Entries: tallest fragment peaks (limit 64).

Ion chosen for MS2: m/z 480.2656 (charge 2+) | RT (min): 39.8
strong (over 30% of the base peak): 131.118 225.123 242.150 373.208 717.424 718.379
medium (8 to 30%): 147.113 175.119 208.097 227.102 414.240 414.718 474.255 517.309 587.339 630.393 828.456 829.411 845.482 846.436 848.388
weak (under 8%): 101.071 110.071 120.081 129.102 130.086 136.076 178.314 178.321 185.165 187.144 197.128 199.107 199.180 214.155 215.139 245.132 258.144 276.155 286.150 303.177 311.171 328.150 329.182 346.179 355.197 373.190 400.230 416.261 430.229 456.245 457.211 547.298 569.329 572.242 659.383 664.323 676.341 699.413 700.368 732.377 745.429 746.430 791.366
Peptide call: LQMLTPEK
Match probability: 99%
Next best: -
Modified residues: none; Formula: C42H74N10O13S; Monoisotopic mass: 958.5158 Da; Mass error: +0.9 ppm; Share of listed intensity explained: 54%; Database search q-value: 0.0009; Residues whose order the peaks leave open: none
Labelled peaks:
* 147.11 = y1
* 276.16 = y2
* 373.21 = y3
* 474.26 = y4
* 587.34 = y5
* 718.38 = y6
* 846.44 = y7
* 242.15 = b2
* 373.19 = b3
* 129.10 = y1-18
* 130.09 = y1-17
* 258.14 = y2-18
* 355.20 = y3-18
* 456.25 = y4-18
* 569.33 = y5-18
* 700.37 = y6-18
* 829.41 = y7-17
* 414.72 = y7-18^2
* 225.12 = b2-17
* 214.16 = a2
* 187.14 = internal-LT-28
* 197.13 = internal-LT-18
* 199.11 = internal-TP
* 215.14 = internal-LT
* 227.10 = internal-PE
* 245.13 = internal-ML
* 328.15 = internal-TPE
* 346.18 = internal-MLT
* 101.07 = imm(Q)

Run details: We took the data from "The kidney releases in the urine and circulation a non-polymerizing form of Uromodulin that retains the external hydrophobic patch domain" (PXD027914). The proteins were cleaved with trypsin. For these spectra the fragmentation method was HCD.